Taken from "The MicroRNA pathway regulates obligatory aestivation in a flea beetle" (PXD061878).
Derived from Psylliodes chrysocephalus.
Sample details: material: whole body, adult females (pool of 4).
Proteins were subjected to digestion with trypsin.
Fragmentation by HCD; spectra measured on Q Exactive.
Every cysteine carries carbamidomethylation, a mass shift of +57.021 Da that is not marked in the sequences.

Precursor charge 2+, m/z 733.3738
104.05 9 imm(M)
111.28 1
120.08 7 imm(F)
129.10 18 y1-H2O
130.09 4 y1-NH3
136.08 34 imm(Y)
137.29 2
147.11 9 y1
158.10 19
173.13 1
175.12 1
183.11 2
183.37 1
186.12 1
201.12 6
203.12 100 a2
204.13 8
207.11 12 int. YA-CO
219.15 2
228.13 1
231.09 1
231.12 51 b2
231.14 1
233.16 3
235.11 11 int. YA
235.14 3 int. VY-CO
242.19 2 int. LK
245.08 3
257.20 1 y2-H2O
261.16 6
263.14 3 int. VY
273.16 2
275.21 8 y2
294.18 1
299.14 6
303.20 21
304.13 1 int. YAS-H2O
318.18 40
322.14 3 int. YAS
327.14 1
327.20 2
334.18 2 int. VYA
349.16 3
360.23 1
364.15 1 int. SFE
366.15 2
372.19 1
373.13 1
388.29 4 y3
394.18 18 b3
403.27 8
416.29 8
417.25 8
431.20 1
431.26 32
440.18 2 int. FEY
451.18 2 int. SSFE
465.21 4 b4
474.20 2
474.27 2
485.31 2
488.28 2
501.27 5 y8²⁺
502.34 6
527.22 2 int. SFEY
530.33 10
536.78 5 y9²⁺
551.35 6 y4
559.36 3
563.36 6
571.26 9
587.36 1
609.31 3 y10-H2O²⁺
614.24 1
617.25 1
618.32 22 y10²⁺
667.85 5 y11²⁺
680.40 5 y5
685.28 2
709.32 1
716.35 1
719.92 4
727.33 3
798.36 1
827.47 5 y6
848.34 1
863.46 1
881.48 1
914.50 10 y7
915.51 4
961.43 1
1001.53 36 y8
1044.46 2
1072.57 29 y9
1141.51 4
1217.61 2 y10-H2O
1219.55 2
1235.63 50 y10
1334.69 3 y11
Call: MVYASSFEYLKK
How sure: very strong, 99%
Molecular formula: C69H104N14O19S | Matched intensity: 64% | Bonds covered: 11 of 11 | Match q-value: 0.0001 | Source protein: ADF-H domain-containing protein (PSYICH_LOCUS6932, A0A9P0CVM0) | Residues: 105-116